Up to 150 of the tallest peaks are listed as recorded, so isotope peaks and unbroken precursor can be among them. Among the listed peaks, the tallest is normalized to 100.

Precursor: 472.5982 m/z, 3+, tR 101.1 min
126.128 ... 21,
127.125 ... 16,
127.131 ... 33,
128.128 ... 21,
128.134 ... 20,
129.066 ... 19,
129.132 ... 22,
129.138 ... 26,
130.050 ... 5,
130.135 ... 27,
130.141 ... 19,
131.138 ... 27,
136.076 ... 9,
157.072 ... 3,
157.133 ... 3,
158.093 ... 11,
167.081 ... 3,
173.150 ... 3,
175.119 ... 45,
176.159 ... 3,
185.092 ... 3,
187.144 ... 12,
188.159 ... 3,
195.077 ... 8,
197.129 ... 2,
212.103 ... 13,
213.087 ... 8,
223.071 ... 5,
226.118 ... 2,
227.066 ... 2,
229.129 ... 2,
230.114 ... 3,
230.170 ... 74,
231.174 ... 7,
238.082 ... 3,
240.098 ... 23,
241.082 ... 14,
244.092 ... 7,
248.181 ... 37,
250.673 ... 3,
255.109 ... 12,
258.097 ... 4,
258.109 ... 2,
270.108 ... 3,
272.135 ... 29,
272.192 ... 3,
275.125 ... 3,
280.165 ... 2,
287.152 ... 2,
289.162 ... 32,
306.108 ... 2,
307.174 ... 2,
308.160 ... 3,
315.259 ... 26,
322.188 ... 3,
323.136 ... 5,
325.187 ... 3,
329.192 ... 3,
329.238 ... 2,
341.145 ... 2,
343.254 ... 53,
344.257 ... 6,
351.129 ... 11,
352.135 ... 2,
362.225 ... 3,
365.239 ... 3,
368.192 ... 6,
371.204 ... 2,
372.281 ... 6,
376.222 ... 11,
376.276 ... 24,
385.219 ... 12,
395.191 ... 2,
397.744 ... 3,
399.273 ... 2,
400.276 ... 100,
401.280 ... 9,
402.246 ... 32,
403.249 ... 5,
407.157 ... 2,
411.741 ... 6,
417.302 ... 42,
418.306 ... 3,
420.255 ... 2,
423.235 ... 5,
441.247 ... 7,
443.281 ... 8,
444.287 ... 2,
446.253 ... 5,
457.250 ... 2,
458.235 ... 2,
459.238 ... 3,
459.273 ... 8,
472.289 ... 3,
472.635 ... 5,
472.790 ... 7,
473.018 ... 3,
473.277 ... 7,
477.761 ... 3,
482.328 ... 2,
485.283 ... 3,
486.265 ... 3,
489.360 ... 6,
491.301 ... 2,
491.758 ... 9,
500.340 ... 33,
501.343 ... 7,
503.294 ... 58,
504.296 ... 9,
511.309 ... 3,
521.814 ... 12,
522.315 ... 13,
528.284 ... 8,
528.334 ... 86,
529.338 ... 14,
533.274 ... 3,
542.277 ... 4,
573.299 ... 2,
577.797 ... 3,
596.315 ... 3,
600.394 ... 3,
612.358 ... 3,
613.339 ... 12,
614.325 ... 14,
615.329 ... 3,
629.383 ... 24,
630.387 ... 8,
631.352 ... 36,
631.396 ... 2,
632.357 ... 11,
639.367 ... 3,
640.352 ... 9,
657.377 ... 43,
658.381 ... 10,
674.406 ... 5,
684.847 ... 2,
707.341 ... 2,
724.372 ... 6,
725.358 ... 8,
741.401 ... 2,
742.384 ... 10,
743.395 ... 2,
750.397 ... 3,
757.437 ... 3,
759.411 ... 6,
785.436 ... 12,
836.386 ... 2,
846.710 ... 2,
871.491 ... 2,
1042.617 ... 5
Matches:
  [TMT6plex]-LGQEQQTLNR, probability 99%
Molecular formula: C56[13C]4H103N18[15N]O20 | Bonds covered: 9 of 9 | Protein match: Cingulin (CGN, Q9P2M7) | Protein positions: 812-821 | Protein's organism: Homo sapiens | Order not shown by the fragments: none
Assigned peaks: reporter at 126.128; reporter at 127.125; reporter at 127.131; reporter at 128.128; reporter at 128.134; reporter at 129.132; reporter at 129.138; reporter at 130.135; reporter at 130.141; reporter at 131.138; y1-NH3 at 158.093; y1 at 175.119; internal QT-H2O at 212.103; internal QT at 230.114; cleaved tag at 230.170; cleaved tag isotope at 231.174; internal QE-H2O at 240.098; internal QE at 258.109; y2-NH3 at 272.135; y2 at 289.162; y5-H2O++ at 307.174; a1 at 315.259; b1 at 343.254; b1 isotope at 344.257; y6-H2O++ at 371.204; a2 at 372.281; y3-NH3 at 385.219; b2 at 400.276; b2 isotope at 401.280; y3 at 402.246; y3 isotope at 403.249; y4-H2O at 485.283; y4-NH3 at 486.265; a3 at 500.340; a3 isotope at 501.343; y4 at 503.294; y4 isotope at 504.296; b3-NH3 at 511.309; b3 at 528.334; b3 isotope at 529.338; y5-H2O at 613.339; y5-NH3 at 614.325; y5-NH3 isotope at 615.329; a4 at 629.383; a4 isotope at 630.387; y5 at 631.352; a4 2nd isotope at 631.396; y5 isotope at 632.357; b4-H2O at 639.367; b4-NH3 at 640.352; b4 at 657.377; b4 isotope at 658.381; y6-H2O at 741.401; y6-NH3 at 742.384; a5 at 757.437; y6 at 759.411; b5 at 785.436

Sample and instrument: The sample was taken from Homo sapiens. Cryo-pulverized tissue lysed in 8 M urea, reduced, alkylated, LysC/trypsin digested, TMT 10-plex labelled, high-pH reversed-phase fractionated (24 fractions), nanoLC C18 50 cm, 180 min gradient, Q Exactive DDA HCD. Conditions of this sample: material: lung tissue; clinical group: never-smoker lung adenocarcinoma without EGFR or ALK alteration; extract: tryptic peptides, high-pH reversed-phase fraction, global proteome; fraction: 10. Enzymatic digestion was performed using trypsin. Acquired on Q Exactive with HCD.